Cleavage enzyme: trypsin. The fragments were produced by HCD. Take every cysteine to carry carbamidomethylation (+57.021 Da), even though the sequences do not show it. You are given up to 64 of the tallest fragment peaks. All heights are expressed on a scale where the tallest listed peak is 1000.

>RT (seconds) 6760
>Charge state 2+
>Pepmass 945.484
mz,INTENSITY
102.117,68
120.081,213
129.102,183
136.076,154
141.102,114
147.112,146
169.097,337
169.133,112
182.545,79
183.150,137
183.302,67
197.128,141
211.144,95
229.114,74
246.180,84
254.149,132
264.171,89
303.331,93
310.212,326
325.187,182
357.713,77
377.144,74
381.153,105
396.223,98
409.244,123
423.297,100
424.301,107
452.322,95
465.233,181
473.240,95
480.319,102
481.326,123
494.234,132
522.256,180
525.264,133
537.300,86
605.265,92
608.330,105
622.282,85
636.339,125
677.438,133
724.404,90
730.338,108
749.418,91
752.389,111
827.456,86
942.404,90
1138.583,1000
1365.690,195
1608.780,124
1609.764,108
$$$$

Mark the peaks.
120.081 (imm. F); 129.102 (y1-H2O); 136.076 (imm. Y); 141.102 (a2); 147.112 (y1); 169.097 (b2); 183.150 (PI-CO internal); 211.144 (PI internal); 246.180 (y2); 264.171 (b3-H2O); 325.187 (PIN internal); 396.223 (b4); 409.244 (y3); 473.240 (PFEV internal); 525.264 (b5); 537.300 (y4); 622.282 (b6-NH3); 730.338 (PFEVEQ internal); 752.389 (b7); 1138.583 (y9); 1365.690 (y11); 1608.780 (y13)

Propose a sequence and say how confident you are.
APINENLPFEVEQYVK 99%

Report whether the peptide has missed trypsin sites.
Zero.

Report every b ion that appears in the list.
b2, b4, b5 and b7.